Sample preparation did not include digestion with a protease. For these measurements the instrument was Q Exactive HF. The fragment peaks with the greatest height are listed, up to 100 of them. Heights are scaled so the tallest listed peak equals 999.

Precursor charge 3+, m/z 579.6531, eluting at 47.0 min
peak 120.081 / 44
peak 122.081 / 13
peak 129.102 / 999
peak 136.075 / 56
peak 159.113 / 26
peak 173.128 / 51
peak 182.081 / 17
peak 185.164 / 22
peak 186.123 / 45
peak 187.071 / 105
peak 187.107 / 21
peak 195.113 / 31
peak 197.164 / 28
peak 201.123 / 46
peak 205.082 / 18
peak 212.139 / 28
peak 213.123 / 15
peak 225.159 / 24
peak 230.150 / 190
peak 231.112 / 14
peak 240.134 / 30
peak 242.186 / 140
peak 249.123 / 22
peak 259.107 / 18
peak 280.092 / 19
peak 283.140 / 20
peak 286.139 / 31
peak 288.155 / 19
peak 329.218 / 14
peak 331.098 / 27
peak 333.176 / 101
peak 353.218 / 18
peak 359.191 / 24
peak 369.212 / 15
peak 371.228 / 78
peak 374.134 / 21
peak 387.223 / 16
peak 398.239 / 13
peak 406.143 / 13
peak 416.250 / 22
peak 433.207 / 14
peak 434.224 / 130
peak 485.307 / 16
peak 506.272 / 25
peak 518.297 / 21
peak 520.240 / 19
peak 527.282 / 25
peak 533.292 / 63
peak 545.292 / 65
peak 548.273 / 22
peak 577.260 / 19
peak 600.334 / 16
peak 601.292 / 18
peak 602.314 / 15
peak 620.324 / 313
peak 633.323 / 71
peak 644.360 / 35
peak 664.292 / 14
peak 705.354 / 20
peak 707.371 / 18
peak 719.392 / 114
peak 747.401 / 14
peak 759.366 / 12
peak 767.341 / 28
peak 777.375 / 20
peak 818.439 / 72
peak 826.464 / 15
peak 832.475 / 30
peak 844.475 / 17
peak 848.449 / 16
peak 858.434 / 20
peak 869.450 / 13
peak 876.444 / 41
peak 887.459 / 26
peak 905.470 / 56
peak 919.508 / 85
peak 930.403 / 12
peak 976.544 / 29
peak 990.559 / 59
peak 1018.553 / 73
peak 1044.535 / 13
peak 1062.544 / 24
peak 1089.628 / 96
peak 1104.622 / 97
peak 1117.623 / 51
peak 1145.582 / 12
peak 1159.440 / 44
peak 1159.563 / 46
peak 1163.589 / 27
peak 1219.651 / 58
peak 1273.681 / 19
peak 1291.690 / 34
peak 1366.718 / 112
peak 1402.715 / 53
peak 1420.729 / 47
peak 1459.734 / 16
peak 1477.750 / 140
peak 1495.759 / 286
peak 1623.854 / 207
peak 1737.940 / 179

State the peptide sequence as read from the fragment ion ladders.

The precursor m/z of 579.6531 at charge 3+ translates to a neutral mass of 1735.937 Da.

Stepping through the y ions from the C-terminus, beginning from water plus a proton (19.018):
y? 205.082: +186.064 = possibly W, or A + D, or E + G (order not shown)
y? 333.176: +128.094 = K
y? 434.224: +101.048 = T
y? 533.292: +99.068 = V
y? 620.324: +87.032 = S
y? 719.392: +99.068 = V
y? 832.475: +113.083 = L/I
y? 919.508: +87.033 = S
y? 1104.622: +185.114 = possibly G + K (order not shown)
y? 1219.651: +115.029 = D
y? 1366.718: +147.067 = F
y? 1495.759: +129.041 = E
y? 1623.854: +128.095 = K
Last y ion to whole peptide (MH+): 113.09 = L/I

In the b series, reading runs from the N-terminus and begins at a proton (1.007):
b2 242.186: +241.179 = possibly K + L/I (order not shown)
b3 371.228: +129.042 = E
b4 518.297: +147.069 = F
b5 633.323: +115.026 = D
b7 818.439: +185.116 = possibly G + K (order not shown)
b8 905.470: +87.031 = S
b9 1018.553: +113.083 = L/I
b10 1117.623: +99.070 = V

Together the steps give LKEFD{185.116}SLVSVTK{186.064}, with each open stretch written as its mass. Each L may be isoleucine.

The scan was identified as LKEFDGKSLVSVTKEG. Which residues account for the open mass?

185.116: GK, 185.116 by calculation
186.064: EG, 186.064 by calculation
The peptide's calculated mass is 1735.936 Da.

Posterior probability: 0.99
Interpreted peaks:
  205.082 y2+
  333.176 y3+
  434.224 y4+
  533.292 y5+
  620.324 y6+
  719.392 y7+
  832.475 y8+
  919.508 y9+
  1104.622 y11+
  1219.651 y12+
  1366.718 y13+
  1495.759 y14+
  1623.854 y15+
  242.186 b2+
  371.228 b3+
  518.297 b4+
  633.323 b5+
  818.439 b7+
  905.470 b8+
  1018.553 b9+
  1117.623 b10+
  187.071 y2-H2O+
  602.314 y6-H2O+
  1477.750 y14-H2O+
  225.159 b2-NH3+
  353.218 b3-H2O+
  887.459 b8-H2O+
  990.559 a9+
  1089.628 a10+
  159.113 internal VS-CO
  173.128 internal SL-CO
  186.123 internal GK
  187.107 internal VS
  201.123 internal SL
  212.139 internal TK-H2O
  230.150 internal TK
  288.155 internal SVT
  329.218 internal KSL
  359.191 internal TKE
  387.223 internal SLVS
  416.250 internal SVTK
  520.240 internal KEFD
  120.081 immonium F